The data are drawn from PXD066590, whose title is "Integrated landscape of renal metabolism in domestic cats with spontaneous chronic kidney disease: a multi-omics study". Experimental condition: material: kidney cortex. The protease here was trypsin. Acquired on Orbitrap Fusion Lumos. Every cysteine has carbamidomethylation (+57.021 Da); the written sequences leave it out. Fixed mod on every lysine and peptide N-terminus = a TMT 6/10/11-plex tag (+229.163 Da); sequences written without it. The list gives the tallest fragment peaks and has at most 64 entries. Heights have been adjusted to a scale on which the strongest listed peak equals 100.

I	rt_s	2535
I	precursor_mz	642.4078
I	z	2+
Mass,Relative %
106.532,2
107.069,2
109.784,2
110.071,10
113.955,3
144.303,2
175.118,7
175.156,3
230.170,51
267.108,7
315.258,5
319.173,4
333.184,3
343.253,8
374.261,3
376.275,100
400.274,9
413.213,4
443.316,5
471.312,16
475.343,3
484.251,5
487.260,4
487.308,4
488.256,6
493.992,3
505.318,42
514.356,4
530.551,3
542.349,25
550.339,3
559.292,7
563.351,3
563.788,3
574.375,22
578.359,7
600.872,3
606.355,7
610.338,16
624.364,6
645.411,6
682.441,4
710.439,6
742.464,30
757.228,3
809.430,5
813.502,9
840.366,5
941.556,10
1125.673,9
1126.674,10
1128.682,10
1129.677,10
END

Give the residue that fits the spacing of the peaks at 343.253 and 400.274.
The residue mass of glycine (G) is 57.021, which matches the gap of 57.021.

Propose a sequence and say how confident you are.
LGAAPAPTK
Certainty: firm, 99%

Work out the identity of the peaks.
376.275 y(1)
230.170 intact tag
742.464 y(5)
542.349 b(4)
574.375 y(3)
471.312 b(3)
941.556 y(8)
813.502 y(6)
400.274 b(2)
343.253 b(1)
710.439 b(6)
645.411 y(4)
315.258 a(1)
443.316 a(3)
682.441 a(6)
514.356 a(4)